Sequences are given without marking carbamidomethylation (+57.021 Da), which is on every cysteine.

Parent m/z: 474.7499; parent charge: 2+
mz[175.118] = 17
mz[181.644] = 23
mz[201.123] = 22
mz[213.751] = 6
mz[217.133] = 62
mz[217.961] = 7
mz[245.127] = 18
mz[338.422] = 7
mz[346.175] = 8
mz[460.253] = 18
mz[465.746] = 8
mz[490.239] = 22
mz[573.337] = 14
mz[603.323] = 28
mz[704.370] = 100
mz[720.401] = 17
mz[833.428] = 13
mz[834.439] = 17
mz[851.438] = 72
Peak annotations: y1 at 175.12, y3 at 490.24, y4 at 603.32, y5 at 704.37, y6 at 851.44, b2 at 245.13, b3 at 346.18, y6-H2O at 833.43, a2 at 217.13, precursor-H2O^2 at 465.75
Rank 1: PFTLWER, secure
Modifications: none
Monoisotopic mass: 947.4865 Da
Matched intensity: 73%
Bonds covered: 5 of 6
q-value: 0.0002
Protein match: Glutamine sensor PIB2 (PIB2, P53191)
Protein positions: 464-470
Protein's organism: Saccharomyces cerevisiae
Neutral mass: 947.485 Da
Residues the ladder does not order: W5-E6

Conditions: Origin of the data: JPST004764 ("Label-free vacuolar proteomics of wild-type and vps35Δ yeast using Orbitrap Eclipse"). The specimen is from Saccharomyces cerevisiae. Experimental condition: strain: BY4741; material: isolated vacuoles; genotype: wild type; time: stationary phase. The enzyme used for digestion was trypsin. The spectra come from Orbitrap Eclipse, and fragmentation was by HCD.